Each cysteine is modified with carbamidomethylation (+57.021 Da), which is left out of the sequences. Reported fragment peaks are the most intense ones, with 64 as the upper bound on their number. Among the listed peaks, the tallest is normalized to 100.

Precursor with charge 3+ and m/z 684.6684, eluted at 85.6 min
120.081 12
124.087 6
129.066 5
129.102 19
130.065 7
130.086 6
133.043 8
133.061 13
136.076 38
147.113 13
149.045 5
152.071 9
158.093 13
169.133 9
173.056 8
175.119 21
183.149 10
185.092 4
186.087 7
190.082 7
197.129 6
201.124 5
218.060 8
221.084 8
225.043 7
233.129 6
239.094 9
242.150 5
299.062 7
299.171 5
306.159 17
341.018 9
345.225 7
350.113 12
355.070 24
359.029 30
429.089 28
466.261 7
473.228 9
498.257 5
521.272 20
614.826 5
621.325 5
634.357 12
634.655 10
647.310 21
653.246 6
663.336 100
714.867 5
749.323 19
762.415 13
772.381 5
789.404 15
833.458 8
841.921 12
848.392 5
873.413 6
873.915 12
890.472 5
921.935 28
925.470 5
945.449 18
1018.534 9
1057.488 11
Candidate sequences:
  [Acetyl]-M[Oxidation]ERPPGLRPGAGGPWEMR - toss-up
Measured neutral mass: 2050.983 Da
Peak identities:
158.093 y1-NH3+
175.119 y1+
306.159 y2+
498.257 b8++
663.336 parent-CH4SO+++
789.404 y15++
873.915 b16++
1057.488 y10+

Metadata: The sample analysed here came from Homo sapiens. The sample: strain: MOLM-14; material: cells; genotype: NRAS G12C; extract: multiplexed kinase inhibitor bead enrichment. The digestion used trypsin. Instrument: Q Exactive HF, HCD.